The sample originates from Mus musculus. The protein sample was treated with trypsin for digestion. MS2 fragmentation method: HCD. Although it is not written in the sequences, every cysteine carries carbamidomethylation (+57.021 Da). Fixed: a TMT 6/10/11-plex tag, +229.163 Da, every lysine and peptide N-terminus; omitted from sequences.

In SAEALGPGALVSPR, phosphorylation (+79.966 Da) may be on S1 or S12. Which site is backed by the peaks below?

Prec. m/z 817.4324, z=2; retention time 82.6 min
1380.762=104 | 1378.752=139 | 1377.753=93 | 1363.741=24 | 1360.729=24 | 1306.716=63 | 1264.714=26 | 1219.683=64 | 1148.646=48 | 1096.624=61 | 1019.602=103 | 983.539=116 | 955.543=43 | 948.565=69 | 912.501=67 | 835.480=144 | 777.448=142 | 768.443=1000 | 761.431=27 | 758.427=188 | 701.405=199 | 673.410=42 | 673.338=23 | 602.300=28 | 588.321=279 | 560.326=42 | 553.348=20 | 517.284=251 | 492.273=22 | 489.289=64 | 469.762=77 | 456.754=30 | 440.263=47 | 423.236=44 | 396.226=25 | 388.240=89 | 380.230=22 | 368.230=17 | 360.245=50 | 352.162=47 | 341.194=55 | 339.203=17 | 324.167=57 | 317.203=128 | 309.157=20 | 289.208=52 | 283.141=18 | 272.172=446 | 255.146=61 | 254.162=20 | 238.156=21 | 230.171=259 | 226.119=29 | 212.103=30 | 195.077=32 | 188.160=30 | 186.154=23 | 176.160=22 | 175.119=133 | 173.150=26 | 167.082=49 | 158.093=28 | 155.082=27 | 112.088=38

The signal assigned to b3 at 517.284, b4 at 588.321 and b5 at 701.405 is compatible with S12 and not with S1. site: S12 | peptide: SAEALGPGALVS[Phospho]PR.

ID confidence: 99%
Ion assignments:
ion	m/z
imm(R-NH3)	112.088
internal GP	155.082
y1-NH3	158.093
y1	175.119
internal GPG	212.103
internal PGA	226.119
intact tag	230.171
y2-H2O	254.162
y2-NH3	255.146
y2	272.172
internal GPGA	283.141
a1	289.208
b1	317.203
internal ALGP	339.203
y3-H3PO4	341.194
a2	360.245
b2	388.240
y4-H3PO4	440.263
a3	489.289
b3	517.284
y5-H3PO4	553.348
a4	560.326
b4	588.321
a5	673.410
b5	701.405
b6	758.427
precursor-H3PO4²⁺	768.443
y9-H3PO4	835.480
b8	912.501
y10-H3PO4	948.565
a9	955.543
b9	983.539
y11-H3PO4	1019.602
b10	1096.624
y12-H3PO4	1148.646
y13-H3PO4	1219.683
b12-H3PO4	1264.714